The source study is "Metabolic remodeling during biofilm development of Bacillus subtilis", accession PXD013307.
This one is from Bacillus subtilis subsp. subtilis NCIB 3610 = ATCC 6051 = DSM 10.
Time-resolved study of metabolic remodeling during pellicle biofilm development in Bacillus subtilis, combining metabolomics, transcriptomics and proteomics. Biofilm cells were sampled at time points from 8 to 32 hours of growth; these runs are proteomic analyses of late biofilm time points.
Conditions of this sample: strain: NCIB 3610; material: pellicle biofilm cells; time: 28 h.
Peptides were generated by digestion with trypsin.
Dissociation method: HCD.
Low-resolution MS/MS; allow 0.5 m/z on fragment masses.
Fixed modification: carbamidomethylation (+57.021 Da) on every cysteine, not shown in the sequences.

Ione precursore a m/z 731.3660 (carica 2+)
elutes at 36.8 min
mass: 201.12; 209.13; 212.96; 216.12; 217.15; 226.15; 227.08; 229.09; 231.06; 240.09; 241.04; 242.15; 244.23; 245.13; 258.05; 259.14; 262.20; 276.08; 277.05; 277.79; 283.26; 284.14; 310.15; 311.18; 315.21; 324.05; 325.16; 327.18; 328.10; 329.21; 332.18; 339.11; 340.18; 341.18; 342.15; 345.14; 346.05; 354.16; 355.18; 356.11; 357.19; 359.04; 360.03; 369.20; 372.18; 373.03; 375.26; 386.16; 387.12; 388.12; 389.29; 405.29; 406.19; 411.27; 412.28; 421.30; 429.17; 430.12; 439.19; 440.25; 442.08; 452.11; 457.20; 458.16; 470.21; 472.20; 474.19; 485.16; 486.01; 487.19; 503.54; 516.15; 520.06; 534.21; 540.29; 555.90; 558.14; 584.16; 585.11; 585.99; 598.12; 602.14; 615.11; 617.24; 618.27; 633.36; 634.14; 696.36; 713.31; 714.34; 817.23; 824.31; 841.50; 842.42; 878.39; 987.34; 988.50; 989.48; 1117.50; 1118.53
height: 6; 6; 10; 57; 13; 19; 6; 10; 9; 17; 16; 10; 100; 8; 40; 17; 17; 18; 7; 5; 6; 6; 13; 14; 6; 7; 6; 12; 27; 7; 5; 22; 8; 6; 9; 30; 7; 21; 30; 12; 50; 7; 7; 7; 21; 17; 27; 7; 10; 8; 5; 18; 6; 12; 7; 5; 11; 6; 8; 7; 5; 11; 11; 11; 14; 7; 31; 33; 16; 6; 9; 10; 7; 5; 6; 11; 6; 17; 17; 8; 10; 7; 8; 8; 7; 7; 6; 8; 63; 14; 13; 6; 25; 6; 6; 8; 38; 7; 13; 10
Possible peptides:
1) TNEEFQEVLQPK - 0.99
Chemical formula: C64H100N16O23; Calculated monoisotopic mass: 1460.7147 Da; Mass error: +1.9 ppm; Protein match: Polyketide synthase PksJ (pksJ, P40806); Residues: 2950-2961; Species: Bacillus subtilis; Order not shown by the fragments: T1-N2, P11-K12
Peak identities: 244.23 (y2) | 372.18 (y3) | 485.16 (y4) | 713.31 (y6) | 357.19 (y6 2+) | 841.50 (y7) | 421.30 (y7 2+) | 988.50 (y8) | 1117.50 (y9) | 216.12 (b2) | 345.14 (b3) | 474.19 (b4) | 878.39 (b7) | 226.15 (y2-H2O) | 354.16 (y3-H2O) | 355.18 (y3-NH3) | 696.36 (y6-NH3) | 327.18 (b3-H2O) | 328.10 (b3-NH3) | 457.20 (b4-NH3) | 714.34 (y6 M+1) | 842.42 (y7 M+1) | 989.48 (y8 M+1) | 1118.53 (y9 M+1)